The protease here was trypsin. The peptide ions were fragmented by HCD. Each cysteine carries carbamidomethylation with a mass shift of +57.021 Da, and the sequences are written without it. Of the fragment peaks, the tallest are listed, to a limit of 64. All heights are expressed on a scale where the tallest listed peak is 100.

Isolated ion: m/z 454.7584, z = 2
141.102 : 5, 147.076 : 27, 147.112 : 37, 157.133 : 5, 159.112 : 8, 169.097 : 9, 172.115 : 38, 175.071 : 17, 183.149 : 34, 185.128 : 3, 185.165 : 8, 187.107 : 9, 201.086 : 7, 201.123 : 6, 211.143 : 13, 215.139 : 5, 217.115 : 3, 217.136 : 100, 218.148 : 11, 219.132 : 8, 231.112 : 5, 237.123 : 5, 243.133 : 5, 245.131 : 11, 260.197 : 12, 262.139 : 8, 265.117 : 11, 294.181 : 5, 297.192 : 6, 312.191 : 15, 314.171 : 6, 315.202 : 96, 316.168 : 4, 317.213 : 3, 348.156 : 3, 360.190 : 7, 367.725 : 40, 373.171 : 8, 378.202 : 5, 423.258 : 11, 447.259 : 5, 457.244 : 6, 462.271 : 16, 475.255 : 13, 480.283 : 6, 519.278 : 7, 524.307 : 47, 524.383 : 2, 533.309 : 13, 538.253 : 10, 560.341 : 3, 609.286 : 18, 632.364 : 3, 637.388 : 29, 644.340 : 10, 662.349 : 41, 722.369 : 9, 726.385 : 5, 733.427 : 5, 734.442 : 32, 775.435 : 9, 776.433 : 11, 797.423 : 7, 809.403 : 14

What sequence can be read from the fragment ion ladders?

The precursor at m/z 454.7584 with charge 2+ has a neutral mass of 907.502 Da.

In the y series, reading runs from the C-terminus and begins at water plus a proton (19.018):
y1 147.112: +128.094 = K
y2 260.197: +113.085 = L/I
y3 423.258: +163.061 = Y
y4 524.307: +101.049 = T
y5 637.388: +113.081 = L/I
y6 734.442: +97.054 = P
From: last y ion; to: whole peptide (MH+); difference: 174.07 = a mass that would fit S + S

Reading, N- to C-terminus: [174.07 Da]PLTYLK (unresolved stretches are given as masses). I and L are not distinguished.

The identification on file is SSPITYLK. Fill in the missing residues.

The gap of 174.07 is SS, calculated 174.064.
The whole peptide comes to 907.501 Da, against 907.502 measured.

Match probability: 99%
Annotation: 147.076 a2, 147.112 y1, 175.071 b2, 260.197 y2, 294.181 int PIT-H2O, 312.191 int PIT, 360.190 int ITY-H2O, 367.725 y6++, 378.202 int ITY, 423.258 y3, 475.255 int PITY, 524.307 y4, 637.388 y5, 734.442 y6